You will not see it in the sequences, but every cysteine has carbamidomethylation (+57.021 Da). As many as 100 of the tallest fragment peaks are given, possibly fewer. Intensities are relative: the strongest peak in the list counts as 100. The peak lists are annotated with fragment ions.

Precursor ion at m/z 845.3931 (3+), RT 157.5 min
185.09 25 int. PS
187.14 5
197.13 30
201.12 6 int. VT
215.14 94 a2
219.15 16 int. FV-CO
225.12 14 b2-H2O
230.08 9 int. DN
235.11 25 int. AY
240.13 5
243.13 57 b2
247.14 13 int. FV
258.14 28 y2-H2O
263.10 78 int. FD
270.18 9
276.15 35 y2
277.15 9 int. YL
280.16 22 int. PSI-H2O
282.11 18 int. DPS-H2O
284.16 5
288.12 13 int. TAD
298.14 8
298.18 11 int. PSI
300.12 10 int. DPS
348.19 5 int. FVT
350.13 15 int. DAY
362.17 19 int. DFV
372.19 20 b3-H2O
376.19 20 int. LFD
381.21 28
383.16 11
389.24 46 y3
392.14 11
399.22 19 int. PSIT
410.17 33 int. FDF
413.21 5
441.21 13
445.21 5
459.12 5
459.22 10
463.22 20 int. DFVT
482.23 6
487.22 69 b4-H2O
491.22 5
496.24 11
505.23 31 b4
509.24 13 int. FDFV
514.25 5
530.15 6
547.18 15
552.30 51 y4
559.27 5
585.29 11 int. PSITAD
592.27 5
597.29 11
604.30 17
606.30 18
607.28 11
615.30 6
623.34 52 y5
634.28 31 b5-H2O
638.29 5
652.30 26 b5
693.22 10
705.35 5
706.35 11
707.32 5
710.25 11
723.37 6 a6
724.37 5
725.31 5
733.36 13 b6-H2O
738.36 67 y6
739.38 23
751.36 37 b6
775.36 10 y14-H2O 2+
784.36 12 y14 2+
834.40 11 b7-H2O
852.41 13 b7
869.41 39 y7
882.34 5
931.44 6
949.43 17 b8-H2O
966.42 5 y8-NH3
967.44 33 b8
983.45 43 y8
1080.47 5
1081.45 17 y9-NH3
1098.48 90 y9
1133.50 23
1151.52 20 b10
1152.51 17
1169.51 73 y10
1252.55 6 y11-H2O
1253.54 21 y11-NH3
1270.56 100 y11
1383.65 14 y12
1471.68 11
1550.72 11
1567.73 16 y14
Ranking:
1) ELFDFVTDPSITADNMDAYLEK	99%
Modified residues: none; Theoretical neutral mass: 2533.1570 Da; Precursor mass error: +0.2 ppm; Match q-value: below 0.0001; From protein: Serine/threonine-protein kinase RIO1 (Riok1, Q922Q2); Observed mass: 2533.157 Da; Residues whose order the peaks leave open: E1-L2, F3-D4, P9-S10, E21-K22

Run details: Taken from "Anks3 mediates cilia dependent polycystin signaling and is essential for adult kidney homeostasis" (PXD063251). Sample from Mus musculus. The sample: strain: Pkd1 flox/flox; Pax8rtTA; TetOCre; material: primary kidney cell culture; extract: anti-Anks3 immunoprecipitate, 75 kDa gel band. The digestion used trypsin. Instrument used: Q Exactive Plus.